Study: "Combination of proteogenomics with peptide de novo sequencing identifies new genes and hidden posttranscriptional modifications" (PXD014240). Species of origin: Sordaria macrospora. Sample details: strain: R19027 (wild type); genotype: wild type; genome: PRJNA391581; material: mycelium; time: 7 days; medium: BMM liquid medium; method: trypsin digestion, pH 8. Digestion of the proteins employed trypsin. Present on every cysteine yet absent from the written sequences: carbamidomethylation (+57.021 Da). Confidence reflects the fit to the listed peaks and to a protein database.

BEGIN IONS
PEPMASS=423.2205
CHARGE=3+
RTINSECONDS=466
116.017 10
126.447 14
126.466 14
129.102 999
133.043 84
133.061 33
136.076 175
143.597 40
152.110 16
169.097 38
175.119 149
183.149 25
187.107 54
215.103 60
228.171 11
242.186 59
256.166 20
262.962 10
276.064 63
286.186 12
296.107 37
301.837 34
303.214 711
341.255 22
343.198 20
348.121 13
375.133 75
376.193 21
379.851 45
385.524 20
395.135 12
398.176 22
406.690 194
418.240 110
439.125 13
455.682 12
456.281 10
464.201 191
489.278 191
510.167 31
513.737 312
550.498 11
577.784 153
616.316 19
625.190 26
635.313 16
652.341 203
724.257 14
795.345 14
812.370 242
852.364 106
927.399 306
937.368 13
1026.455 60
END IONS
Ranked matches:
* LKVDCYADKR	0.99
Mods: only the fixed ones; Elemental formula: C54H90N16O17S; Backbone bonds with an ion: 9 of 9; Protein match: Linoleate diol synthase (SMACR_09193, A0A8S9A3N1); Organism: Sordaria macrospora; Observed mass: 1266.640 Da; Stretches of unproven order: none
Marked peaks: 175.119 = y1, 303.214 = y2, 152.110 = y2^2, 418.240 = y3, 489.278 = y4, 652.341 = y5, 812.370 = y6, 406.690 = y6^2, 927.399 = y7, 464.201 = y7^2, 513.737 = y8^2, 577.784 = y9^2, 385.524 = y9^3, 242.186 = b2, 341.255 = b3, 456.281 = b4, 616.316 = b5, 286.186 = y2-17, 143.597 = y2-17^2, 635.313 = y5-17, 795.345 = y6-17, 398.176 = y6-17^2, 187.107 = VD-28 internal, 215.103 = VD internal, 228.171 = KV internal, 276.064 = DC internal, 343.198 = KVD internal, 375.133 = VDC internal, 395.135 = CYA internal, 439.125 = DCY internal, 510.167 = DCYA internal, 133.043 = immonium C(cam), 136.076 = immonium Y